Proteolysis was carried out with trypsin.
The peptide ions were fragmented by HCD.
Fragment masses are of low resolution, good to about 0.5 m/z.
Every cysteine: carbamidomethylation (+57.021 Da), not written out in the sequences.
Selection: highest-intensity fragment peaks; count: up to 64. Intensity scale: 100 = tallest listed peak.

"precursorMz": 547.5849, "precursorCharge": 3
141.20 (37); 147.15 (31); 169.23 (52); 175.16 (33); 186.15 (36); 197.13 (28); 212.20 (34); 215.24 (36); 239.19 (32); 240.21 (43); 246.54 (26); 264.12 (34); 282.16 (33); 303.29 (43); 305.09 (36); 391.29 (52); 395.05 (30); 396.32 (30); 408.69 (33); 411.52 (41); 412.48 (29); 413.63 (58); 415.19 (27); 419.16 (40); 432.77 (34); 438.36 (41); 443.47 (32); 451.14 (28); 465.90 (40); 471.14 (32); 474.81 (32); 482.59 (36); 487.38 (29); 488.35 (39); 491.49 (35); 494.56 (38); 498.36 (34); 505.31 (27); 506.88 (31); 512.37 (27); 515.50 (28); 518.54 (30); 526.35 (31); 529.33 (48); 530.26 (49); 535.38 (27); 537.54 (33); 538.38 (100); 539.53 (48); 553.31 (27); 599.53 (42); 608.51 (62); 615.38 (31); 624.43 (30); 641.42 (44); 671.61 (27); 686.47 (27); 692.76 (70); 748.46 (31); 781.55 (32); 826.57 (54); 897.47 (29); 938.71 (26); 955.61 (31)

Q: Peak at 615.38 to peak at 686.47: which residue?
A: Gap 71.09: alanine (A), residue mass 71.04.

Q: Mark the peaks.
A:
y(1) 175.16
y(3) 411.52
y(4) 526.35
y(5) 641.42
y(7) 826.57
y(8) 955.61
b(3) 282.16
b(6) 615.38
b(7) 686.47
b(8)++ 408.69
y(5)-NH3 624.43
y(12)-H2O++ 671.61

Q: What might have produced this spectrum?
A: SGHSFVAEGQDDHVR, high

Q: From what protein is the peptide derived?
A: DUF1999 domain-containing protein (DR_1194, Q9RV36), residues 57 to 71.

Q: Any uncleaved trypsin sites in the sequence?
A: No missed sites.